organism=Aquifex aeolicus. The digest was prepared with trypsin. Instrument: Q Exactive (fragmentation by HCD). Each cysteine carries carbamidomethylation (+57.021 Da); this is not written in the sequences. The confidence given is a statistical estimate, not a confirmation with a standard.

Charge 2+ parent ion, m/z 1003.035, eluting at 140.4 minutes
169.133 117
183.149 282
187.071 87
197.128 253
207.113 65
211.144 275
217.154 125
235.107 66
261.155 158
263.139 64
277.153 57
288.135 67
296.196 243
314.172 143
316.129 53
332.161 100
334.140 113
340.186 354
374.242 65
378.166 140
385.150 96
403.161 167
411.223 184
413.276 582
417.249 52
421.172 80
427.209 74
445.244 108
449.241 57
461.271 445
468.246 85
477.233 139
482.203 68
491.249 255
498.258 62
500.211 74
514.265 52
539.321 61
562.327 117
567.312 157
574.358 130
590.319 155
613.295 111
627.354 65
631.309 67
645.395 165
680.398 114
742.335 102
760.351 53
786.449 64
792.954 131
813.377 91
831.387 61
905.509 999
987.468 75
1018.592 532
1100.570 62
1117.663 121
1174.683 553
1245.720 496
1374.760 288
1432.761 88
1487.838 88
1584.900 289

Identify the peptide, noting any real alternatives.
EGFSPLEAGVLPYAISLNK
Chance of being right: 99%

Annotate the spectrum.
y8 905.51, y11 1174.68, y9 1018.59, y12 1245.72, y4 461.27, internal PLE 340.19, y15 1584.90, y13 1374.76, internal PL-CO 183.15, internal PL 211.14, internal PLEA 411.22, b4-H2O 403.16, y6 645.40, y2 261.16, internal PLEAGV 567.31, internal LEA 314.17, y15(2+) 792.95, y5 574.36, y10 1117.66, b3 334.14, b6-H2O 613.30, internal FSPL 445.24, b7-H2O 742.34, internal FSP 332.16, b8-H2O 813.38, y14 1487.84, b2 187.07, internal PLEAG 468.25, b4 421.17, b5-H2O 500.21, b6 631.31, internal FS 235.11, y3 374.24, internal FS-CO 207.11, b11 1100.57, b8 831.39, b7 760.35, b3-H2O 316.13

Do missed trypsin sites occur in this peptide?
No missed sites.

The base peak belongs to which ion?
The ion at m/z 905.509 is y8, corresponding to the last 8 residues (PYAISLNK), charge 1+.

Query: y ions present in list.
y2, y3, y4, y5, y6, y8, y9, y10, y11, y12, y13, y14 and y15.